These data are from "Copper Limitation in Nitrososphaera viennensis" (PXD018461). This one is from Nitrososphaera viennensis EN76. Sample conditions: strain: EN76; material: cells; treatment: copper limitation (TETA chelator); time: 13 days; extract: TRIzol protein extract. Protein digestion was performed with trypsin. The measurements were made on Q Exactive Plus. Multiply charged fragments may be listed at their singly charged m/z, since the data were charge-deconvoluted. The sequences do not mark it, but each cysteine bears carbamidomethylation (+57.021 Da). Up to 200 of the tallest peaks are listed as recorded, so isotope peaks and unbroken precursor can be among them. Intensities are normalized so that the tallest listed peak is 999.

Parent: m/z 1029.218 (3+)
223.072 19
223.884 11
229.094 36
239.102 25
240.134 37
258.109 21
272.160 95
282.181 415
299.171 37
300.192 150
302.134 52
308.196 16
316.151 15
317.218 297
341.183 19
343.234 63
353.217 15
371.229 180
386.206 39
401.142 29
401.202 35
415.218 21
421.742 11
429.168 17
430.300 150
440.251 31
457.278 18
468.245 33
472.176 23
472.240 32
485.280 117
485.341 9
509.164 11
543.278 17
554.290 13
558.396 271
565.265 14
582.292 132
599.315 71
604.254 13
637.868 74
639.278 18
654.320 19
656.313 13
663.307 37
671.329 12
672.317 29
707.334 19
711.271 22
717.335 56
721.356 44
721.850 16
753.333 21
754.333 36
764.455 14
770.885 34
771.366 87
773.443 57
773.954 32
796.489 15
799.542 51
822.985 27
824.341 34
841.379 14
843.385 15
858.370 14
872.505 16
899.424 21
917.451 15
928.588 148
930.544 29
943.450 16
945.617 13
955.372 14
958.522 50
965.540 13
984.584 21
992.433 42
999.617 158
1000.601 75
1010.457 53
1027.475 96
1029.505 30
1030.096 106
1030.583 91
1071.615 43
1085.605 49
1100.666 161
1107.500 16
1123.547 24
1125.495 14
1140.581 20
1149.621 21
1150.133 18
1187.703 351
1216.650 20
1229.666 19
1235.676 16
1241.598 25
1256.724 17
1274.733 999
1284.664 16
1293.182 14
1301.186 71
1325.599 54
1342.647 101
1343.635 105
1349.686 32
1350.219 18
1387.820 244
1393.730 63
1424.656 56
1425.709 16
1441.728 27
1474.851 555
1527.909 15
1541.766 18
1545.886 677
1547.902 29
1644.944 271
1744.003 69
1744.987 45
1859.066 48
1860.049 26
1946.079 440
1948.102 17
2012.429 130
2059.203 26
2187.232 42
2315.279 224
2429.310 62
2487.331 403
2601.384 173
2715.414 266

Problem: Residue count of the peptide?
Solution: The peptide has 30 residues.

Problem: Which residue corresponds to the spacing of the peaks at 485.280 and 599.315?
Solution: With a residue mass of 114.043, asparagine (N) matches the gap of 114.035.

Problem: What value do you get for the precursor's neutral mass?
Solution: M = (m/z − 1.00728) × 3 = 3084.632 Da.

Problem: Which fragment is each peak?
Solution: y3 +LGK 317.218; y4 +I 430.300; y5 +K 558.396; y7 +QI 799.542; y8 +E 928.588; y9 +A 999.617; y10 +T 1100.666; y11 +S 1187.703; y12 +S 1274.733; y12^2 637.868; y13 +I 1387.820; y14 +S 1474.851; y15 +A 1545.886; y15^2 773.443; y16 +V 1644.944; y16^2 822.985; y17 +V 1744.003; y17^2 872.505; y18 +D 1859.066; y19 +S 1946.079; y21 +QL 2187.232; y22 +Q 2315.279; y24 +GD 2487.331; y25 +N 2601.384; y25^2 1301.186; y26 +N 2715.414; y27^2 +A 1393.730; b3 +VSL 300.192; b4 +A 371.229; b5 +N 485.280; b6 +N 599.315; b8 +GD 771.366; b9 +Q 899.424; b10 +Q 1027.475; b11 +L 1140.581; b13 +SD 1342.647; y12-H2O 1256.724; y15-H2O^2 764.455; y21-NH3^2 1085.605; y22-NH3^2 1149.621; y24-NH3^2 1235.676; y26-NH3^2 1349.686; b3-H2O 282.181; b4-H2O 353.217; b5-NH3 468.245; b6-NH3 582.292; b8-NH3 754.333; b10-NH3 1010.457; b11-NH3 1123.547; b13-NH3 1325.599; b14-NH3 1424.656; a4 343.234; a5 457.278; NN internal 229.094; EQ internal 258.109; SLA internal 272.160; LAN internal 299.171; SDV internal 302.134; LSD internal 316.151; SLAN internal 386.206; NNGD internal 401.142; SDVV internal 401.202; LSDV internal 415.218; y22-NH3^2 isotope 1150.133

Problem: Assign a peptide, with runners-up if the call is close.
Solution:
* VSLANNGDQQLSDVVASISSTAEQIKILGK - 99%

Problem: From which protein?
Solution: CARDB domain-containing protein (NVIE_028570, A0A060HUM0), residues 319 to 348.

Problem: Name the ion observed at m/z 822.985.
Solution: m/z 822.985 represents y16^2, namely the last 16 residues (VASISSTAEQIKILGK), charge 2+.

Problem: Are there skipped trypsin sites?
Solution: The chain stayed uncut after K26, which makes 1.

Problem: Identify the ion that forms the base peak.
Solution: The peak at m/z 1274.733 is y12: the last 12 residues (SSTAEQIKILGK), charge 1+.